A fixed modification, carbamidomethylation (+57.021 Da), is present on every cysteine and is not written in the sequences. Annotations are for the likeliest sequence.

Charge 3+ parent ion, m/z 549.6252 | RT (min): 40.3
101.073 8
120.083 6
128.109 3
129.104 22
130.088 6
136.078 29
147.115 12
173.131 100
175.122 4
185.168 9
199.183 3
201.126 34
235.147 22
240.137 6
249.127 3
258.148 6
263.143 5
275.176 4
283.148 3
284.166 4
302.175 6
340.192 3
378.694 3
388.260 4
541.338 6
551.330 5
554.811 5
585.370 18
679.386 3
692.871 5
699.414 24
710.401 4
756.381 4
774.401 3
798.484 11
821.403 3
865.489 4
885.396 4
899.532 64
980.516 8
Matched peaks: 147.115 (y1 +K); 275.176 (y2 +Q); 388.260 (y3 +L); 551.330 (y4 +Y); 679.386 (y5 +Q); 865.489 (y7 +SV); 980.516 (y8 +N(deam)); 554.811 (y9++ +K); 692.871 (y11++ +FE); 774.401 (y12++ +Y); 263.143 (b2 +VY); 129.104 (y1-H2O); 130.088 (y1-NH3); 258.148 (y2-NH3); 235.147 (a2); 101.073 (immonium Q); 120.083 (immonium F); 136.078 (immonium Y)
Leading candidate: VYFEKN(deam)SVQYLQK
Certainty: 99%
Formula: C77H115N17O23 | Precursor error: +11.3 ppm | Share of listed intensity explained: 33% | Backbone bonds with an ion: 10 of 12 | Residues whose order the peaks leave open: F3-E4, S7-V8

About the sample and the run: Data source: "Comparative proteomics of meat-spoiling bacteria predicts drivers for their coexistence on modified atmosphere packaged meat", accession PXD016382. The sample: material: bacterial cells; medium: meat simulation medium; time: exponential growth phase. Peptides were produced with trypsin as the protease. Fragment spectra were generated by HCD and measured on Q Exactive HF-X.